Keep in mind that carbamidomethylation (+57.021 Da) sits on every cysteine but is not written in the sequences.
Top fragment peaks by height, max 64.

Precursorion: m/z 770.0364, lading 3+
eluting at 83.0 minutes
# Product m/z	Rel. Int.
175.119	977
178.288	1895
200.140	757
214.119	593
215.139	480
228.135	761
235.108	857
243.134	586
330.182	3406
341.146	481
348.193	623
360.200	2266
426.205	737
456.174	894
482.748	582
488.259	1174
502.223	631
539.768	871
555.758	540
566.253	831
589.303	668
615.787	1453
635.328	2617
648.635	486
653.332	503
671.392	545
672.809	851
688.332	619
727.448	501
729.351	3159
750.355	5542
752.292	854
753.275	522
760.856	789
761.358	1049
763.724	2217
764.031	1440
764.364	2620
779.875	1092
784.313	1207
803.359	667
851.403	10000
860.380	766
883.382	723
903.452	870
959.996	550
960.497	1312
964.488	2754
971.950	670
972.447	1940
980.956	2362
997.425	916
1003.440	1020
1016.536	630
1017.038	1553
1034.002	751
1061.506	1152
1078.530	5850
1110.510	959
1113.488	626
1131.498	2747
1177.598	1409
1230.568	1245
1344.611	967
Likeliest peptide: FSLPDQDGE(me)QVNLTDFQGQR
Est. probability: 0.90
Formula: C99H150N28O36
Monoisotopic mass: 2307.0768 Da
Cleavages seen: 15 of 19
Source protein: Putative peroxiredoxin bcp (bcp, P0AE54)
Precursor neutral mass: 2307.087 Da
Peaks accounted for: 175.119 = y1+ | 200.140 = int QV-CO | 214.119 = int VN | 215.139 = int LT | 228.135 = int QV | 235.108 = b2+ | 330.182 = b3-H2O+ | 341.146 = int PDQ | 348.193 = b3+ | 360.200 = y3+ | 426.205 = y7++ | 456.174 = int PDQD | 482.748 = y8++ | 488.259 = y4+ | 539.768 = y9++ | 589.303 = y10++ | 635.328 = y5+ | 653.332 = y11++ | 688.332 = b6+ | 750.355 = y6+ | 764.031 = precursor-H2O+++ | 764.364 = precursor-NH3+++ | 803.359 = b7+ | 851.403 = y7+ | 860.380 = b8+ | 964.488 = y8+ | 971.950 = y17-H2O++ | 972.447 = y17-NH3++ | 980.956 = y17++ | 1003.440 = b9+ | 1061.506 = y9-NH3+ | 1078.530 = y9+ | 1113.488 = b10-H2O+ | 1131.498 = b10+ | 1177.598 = y10+ | 1230.568 = b11+ | 1344.611 = b12+

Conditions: Sample from Escherichia coli. The sample: fraction: peptide SEC fraction 9. The peptides result from digestion with trypsin. Fragmentation was carried out by HCD, with Orbitrap Fusion Lumos as the instrument.